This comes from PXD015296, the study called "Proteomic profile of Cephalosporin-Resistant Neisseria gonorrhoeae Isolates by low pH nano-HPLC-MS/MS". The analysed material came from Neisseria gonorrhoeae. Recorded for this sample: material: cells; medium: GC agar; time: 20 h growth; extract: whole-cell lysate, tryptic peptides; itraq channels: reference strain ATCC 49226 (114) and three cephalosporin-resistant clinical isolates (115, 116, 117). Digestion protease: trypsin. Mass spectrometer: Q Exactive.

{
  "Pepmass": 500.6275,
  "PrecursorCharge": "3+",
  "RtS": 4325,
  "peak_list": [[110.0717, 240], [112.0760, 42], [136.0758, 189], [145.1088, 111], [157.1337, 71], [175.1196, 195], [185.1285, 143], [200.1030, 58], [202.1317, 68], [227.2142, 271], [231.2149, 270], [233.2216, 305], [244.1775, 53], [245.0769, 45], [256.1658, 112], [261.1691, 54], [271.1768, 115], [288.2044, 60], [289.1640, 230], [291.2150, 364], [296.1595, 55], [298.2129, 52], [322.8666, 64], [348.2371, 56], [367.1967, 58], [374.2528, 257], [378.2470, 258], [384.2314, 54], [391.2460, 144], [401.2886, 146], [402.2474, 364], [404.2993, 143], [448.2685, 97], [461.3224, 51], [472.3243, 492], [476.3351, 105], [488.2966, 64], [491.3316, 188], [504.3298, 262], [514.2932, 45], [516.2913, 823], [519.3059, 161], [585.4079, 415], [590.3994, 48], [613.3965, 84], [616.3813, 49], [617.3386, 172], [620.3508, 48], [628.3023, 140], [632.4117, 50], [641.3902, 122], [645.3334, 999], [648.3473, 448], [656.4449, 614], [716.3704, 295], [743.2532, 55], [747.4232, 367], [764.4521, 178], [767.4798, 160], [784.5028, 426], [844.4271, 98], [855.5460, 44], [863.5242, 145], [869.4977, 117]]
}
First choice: [iTRAQ4plex]-GSINEAQALALIR
Conf.: 0.99
Lower-ranked matches: none found
Modifications: an iTRAQ 4-plex tag on the N-terminus | Formula: C62[13C]3H114N19[15N]O20 | Matched intensity: 57% | Protein match: Peptide methionine sulfoxide reductase MsrA/MsrB (msrAB, P14930) | Position in protein: 158-170 | Precursor neutral mass: 1498.861 Da | Order not shown by the fragments: none
Fragment annotation: y1 at 175.1196, y2 at 288.2044, y3 at 401.2886, y4 at 472.3243, y5 at 585.4079, y6 at 656.4449, y7 at 784.5028, y8 at 855.5460, b1 at 202.1317, b2 at 289.1640, b3 at 402.2474, b4 at 516.2913, b5 at 645.3334, b6 at 716.3704, b7 at 844.4271, y2-NH3 at 271.1768, y7-NH3 at 767.4798, b3-H2O at 384.2314, b5-NH3 at 628.3023, a2 at 261.1691, a3 at 374.2528, a4 at 488.2966, a5 at 617.3386, int(AL-CO) at 157.1337, int(AL) at 185.1285, int(AQ) at 200.1030, int(ALA) at 256.1658, int(LAL) at 298.2129, whole tag at 145.1088
Looks chimeric with: [iTRAQ4plex]-VFLHIDEVIK[iTRAQ4plex], 3+, precursor 500.97. Ions: y1 at 291.2150, b2 at 391.2460, y2 at 404.2993, b3 at 504.3298, y4 at 632.4117, b4 at 641.3902, b6 at 869.4977